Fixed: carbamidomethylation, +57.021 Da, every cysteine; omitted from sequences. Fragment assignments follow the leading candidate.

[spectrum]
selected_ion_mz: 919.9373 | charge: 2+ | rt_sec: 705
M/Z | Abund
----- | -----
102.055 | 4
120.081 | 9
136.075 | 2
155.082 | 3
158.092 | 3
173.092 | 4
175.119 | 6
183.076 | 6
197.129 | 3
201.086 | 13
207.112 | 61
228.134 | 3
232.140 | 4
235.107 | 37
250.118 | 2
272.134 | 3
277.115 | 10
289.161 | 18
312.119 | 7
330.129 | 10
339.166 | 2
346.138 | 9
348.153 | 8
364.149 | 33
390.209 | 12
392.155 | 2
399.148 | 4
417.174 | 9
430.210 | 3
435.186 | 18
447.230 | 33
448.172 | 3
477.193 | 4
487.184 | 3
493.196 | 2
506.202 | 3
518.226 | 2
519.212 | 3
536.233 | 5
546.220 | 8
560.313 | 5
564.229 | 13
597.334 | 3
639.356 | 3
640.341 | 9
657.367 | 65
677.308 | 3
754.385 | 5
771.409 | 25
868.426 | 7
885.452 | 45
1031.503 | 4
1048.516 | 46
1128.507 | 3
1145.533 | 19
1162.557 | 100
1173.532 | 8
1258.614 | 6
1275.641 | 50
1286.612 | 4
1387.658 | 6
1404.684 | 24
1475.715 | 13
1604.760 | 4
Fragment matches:
175.119 → y1 +R
232.140 → y2 +G
289.161 → y3 +G
390.209 → y4 +T
447.230 → y5 +G
560.313 → y6 +L
657.367 → y7 +P
771.409 → y8 +N
885.452 → y9 +N
1048.516 → y10 +Y
1162.557 → y11 +N
1275.641 → y12 +I
1404.684 → y13 +E
1475.715 → y14 +A
1604.760 → y15 +E
235.107 → b2 +SF
364.149 → b3 +E
435.186 → b4 +A
564.229 → b5 +E
677.308 → b6 +I
158.092 → y1-NH3
272.134 → y3-NH3
639.356 → y7-H2O
640.341 → y7-NH3
754.385 → y8-NH3
868.426 → y9-NH3
1145.533 → y11-NH3
1258.614 → y12-NH3
1387.658 → y13-NH3
346.138 → b3-H2O
417.174 → b4-H2O
546.220 → b5-H2O
207.112 → a2
536.233 → a5
173.092 → int. EA-CO
183.076 → int. EA-H2O
201.086 → int. EA
228.134 → int. IN
277.115 → int. FE
312.119 → int. EAE-H2O
330.129 → int. EAE
348.153 → int. FEA
392.155 → int. NYN
477.193 → int. FEAE
506.202 → int. NYNN
102.055 → Imm-E
120.081 → Imm-F
136.075 → Imm-Y
Rank 1: SFEAEINYNNPLGTGGR
Match probability: 99%
Alternative assignments: nothing close
Mods: none
Calculated monoisotopic mass: 1837.8595 Da
Precursor error: +0.3 ppm
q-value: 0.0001
Measured neutral mass: 1837.860 Da

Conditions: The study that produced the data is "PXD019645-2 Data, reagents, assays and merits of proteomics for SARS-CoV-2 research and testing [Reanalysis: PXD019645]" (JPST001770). Digested with trypsin. Instrument of acquisition: Orbitrap Fusion Lumos.